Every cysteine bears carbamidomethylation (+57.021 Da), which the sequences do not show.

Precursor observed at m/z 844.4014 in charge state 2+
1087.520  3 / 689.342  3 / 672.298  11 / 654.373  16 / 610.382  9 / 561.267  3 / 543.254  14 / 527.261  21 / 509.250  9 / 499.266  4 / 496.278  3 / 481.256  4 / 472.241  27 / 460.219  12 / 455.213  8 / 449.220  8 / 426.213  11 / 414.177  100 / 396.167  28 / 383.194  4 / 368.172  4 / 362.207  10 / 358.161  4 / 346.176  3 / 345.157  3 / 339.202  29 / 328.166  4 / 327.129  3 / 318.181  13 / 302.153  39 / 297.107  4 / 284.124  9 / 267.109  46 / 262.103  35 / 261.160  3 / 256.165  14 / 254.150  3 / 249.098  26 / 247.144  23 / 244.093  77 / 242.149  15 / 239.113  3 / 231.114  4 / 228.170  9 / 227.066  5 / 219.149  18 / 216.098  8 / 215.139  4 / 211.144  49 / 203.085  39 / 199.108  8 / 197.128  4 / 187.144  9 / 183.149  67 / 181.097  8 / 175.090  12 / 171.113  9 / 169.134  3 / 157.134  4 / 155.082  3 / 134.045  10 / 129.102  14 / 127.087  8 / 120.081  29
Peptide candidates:
#1 EHFLPTFNTEPLQD [firm]
Elemental formula: C77H110N18O25 | Calculated monoisotopic mass: 1686.7890 Da | Error: -0.4 ppm | Backbone bonds with an ion: 7 of 13 | From protein: Protein APA1 (APA1, P16550) | Species: Saccharomyces cerevisiae | Neutral mass: 1686.788 Da | Peptide ends: one end was not made by the enzyme | Order not fixed by the main ion series: E1-H2, P5-T9, P11-L12
Assigned peaks:
| m/z | ion |
|---|---|
| 134.045 | y1 |
| 262.103 | y2 |
| 472.241 | y4 |
| 267.109 | b2 |
| 414.177 | b3 |
| 527.261 | b4 |
| 1087.520 | b9 |
| 244.093 | y2-H2O |
| 358.161 | y3-NH3 |
| 455.213 | y4-NH3 |
| 249.098 | b2-H2O |
| 396.167 | b3-H2O |
| 509.250 | b4-H2O |
| 239.113 | a2 |
| 499.266 | a4 |
| 171.113 | int. PT-CO |
| 181.097 | int. PT-H2O |
| 183.149 | int. LP-CO |
| 199.108 | int. PT |
| 211.144 | int. LP |
| 216.098 | int. NT |
| 242.149 | int. LQ |
| 261.160 | int. FL |
| 328.166 | int. PTF-H2O |
| 339.202 | int. PLQ |
| 346.176 | int. PTF |
| 460.219 | int. PTFN |
| 561.267 | int. PTFNT |
| 120.081 | F immonium |

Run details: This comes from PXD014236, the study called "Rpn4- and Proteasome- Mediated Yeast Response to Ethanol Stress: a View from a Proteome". Source species: Saccharomyces cerevisiae. The sample: medium: YPD. Digestion protease: trypsin. Source instrument: Q Exactive HF.